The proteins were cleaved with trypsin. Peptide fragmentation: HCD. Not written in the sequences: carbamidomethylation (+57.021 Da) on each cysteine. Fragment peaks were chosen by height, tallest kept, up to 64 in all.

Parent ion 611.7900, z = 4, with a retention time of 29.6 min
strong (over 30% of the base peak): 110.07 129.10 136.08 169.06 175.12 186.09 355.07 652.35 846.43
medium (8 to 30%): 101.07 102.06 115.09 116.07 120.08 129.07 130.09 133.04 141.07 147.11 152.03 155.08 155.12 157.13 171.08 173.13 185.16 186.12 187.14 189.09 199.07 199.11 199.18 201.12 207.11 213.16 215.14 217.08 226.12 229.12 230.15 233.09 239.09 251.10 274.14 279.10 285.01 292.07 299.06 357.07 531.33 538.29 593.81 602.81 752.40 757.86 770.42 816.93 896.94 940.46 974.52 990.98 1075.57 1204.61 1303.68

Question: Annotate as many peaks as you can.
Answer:
175.12 y1+
531.33 y4+
846.43 y7+
974.52 y8+
1075.57 y9+
538.29 y9++
1204.61 y10+
602.81 y10++
1303.68 y11+
652.35 y11++
752.40 y13++
816.93 y14++
896.94 y15++
940.46 y16++
990.98 y17++
186.09 b2+
593.81 y10-H2O++
169.06 b2-NH3+
101.07 Imm-Q
102.06 Imm-E
133.04 Imm-C(cam)
136.08 Imm-Y

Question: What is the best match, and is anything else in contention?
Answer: GQYDTSCESIVETKGEEKVER (90%)